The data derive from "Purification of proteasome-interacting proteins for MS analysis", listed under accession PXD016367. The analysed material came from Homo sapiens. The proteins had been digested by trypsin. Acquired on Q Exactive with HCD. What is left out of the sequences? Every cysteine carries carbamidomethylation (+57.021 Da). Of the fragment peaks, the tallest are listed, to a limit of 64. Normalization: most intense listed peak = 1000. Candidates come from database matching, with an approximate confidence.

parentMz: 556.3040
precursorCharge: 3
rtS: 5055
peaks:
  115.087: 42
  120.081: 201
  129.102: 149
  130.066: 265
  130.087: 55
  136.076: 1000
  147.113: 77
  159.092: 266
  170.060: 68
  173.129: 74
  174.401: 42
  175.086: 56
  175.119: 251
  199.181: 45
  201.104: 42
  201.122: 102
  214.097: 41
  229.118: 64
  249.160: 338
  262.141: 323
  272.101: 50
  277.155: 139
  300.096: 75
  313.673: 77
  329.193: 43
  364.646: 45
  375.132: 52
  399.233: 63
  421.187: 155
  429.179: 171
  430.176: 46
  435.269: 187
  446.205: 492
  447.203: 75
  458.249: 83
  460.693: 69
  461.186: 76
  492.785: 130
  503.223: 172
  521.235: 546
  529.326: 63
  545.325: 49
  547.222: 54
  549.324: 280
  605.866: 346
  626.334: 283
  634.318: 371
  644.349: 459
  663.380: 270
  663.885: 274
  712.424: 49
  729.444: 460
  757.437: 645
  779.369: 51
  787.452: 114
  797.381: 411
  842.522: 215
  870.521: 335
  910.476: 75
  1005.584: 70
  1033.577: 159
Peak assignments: [(147.113, "y1"), (262.141, "y2"), (521.235, "y4"), (634.318, "y5"), (797.381, "y6"), (910.476, "y7"), (201.122, "b3²⁺"), (458.249, "b4"), (644.349, "b6"), (757.437, "b7"), (870.521, "b8"), (1033.577, "b9"), (129.102, "y1-H2O"), (130.087, "y1-NH3"), (446.205, "y3-H2O"), (503.223, "y4-H2O"), (779.369, "y6-H2O"), (626.334, "b6-H2O"), (313.673, "b6-H2O²⁺"), (729.444, "a7"), (842.522, "a8"), (1005.584, "a9"), (249.160, "int LY-CO"), (277.155, "int LY"), (375.132, "int GW[+15.9949]D"), (120.081, "imm F"), (136.076, "imm Y"), (159.092, "imm W")]
Best hit: RPFGVSLLYIGW[+15.9949]DK
Match probability: 75%
Could also be: other 25%
Neutral mass: 1665.890 Da